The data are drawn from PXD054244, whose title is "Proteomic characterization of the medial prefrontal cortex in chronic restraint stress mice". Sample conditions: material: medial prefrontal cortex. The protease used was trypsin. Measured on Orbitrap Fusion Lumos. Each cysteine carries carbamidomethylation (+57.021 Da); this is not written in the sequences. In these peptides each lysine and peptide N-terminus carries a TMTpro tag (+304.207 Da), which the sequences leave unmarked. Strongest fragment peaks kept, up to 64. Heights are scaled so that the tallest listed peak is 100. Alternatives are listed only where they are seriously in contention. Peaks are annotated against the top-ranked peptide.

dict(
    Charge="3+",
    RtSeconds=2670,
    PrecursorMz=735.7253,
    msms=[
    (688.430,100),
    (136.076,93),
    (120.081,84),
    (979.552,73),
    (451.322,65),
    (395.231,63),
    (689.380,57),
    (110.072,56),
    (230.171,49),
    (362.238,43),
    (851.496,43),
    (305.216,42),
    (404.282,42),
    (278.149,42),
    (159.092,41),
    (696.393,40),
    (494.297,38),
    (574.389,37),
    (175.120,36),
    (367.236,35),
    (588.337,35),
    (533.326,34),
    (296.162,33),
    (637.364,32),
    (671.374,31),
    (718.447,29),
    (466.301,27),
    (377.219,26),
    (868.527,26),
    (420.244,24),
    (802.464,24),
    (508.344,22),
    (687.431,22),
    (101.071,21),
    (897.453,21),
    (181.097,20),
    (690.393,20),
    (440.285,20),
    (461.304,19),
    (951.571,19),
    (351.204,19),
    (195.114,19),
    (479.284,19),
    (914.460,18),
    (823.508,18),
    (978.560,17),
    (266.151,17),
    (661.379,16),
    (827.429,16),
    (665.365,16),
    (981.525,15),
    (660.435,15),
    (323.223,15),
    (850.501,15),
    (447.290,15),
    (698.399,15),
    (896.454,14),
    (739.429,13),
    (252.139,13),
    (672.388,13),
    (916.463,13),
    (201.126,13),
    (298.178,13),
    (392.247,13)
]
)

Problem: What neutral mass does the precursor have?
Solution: The expression (m/z − 1.00728) × 3 evaluates to 2204.154 Da.

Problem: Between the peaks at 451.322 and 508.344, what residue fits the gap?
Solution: Observed difference: 57.022. Matching residue: glycine (G). Residue mass: 57.021.

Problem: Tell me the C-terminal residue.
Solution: K, lysine.

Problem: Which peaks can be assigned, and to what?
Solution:
| m/z | ion |
|---|---|
| 451.32 | y1+ |
| 508.34 | y2+ |
| 739.43 | y5+ |
| 420.24 | b1+ |
| 533.33 | b2+ |
| 696.39 | b3+ |
| 827.43 | b4+ |
| 914.46 | b5+ |
| 896.45 | b5-H2O+ |
| 392.25 | a1+ |
| 266.15 | internal-PPA |
| 136.08 | imm(Y) |
| 159.09 | imm(W) |
| 305.22 | intact tag |

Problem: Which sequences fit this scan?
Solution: DIYMSPPAWTGSSGK
Match confidence: firm, 99%

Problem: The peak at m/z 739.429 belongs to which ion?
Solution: m/z 739.429 corresponds to y5+, i.e. the last 5 residues (GSSGK), charge 1+.

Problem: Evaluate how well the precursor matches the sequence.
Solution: theoretical_mz=735.7217; error=+4.9 ppm.

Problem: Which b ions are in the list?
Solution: b1, b2, b3, b4 and b5.